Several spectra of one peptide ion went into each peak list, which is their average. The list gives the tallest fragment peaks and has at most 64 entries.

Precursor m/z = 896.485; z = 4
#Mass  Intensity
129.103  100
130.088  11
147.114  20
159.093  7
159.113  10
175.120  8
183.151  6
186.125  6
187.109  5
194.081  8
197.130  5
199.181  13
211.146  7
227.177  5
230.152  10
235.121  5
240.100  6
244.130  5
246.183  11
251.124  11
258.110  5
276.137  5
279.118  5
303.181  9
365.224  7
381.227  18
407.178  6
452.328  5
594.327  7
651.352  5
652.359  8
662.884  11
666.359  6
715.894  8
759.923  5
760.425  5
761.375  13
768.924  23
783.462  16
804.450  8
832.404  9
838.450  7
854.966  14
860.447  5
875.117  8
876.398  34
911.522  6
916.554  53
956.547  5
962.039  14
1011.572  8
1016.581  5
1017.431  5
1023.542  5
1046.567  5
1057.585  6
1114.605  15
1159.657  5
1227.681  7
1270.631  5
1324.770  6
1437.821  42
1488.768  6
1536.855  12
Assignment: SVTKVNESLLAGKPIKFVGTATAGTDHVDEAWLK
Confidence: 60%
Alternatives: none of these [40%]
Peaks accounted for:
m/z 129.103: y1-H2O
m/z 147.114: y1
m/z 761.375: y6
m/z 130.088: y1-NH3
m/z 159.113: a2
m/z 1227.681: b25-NH3 2+
m/z 159.093: W immonium
m/z 760.425: b15-H2O 2+
m/z 860.447: y7
m/z 956.547: b18 2+
m/z 1023.542: y19 2+
m/z 1046.567: b31 3+
m/z 187.109: b2
m/z 1270.631: y11

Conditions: Sample species: Escherichia coli. Ions fragmented via HCD.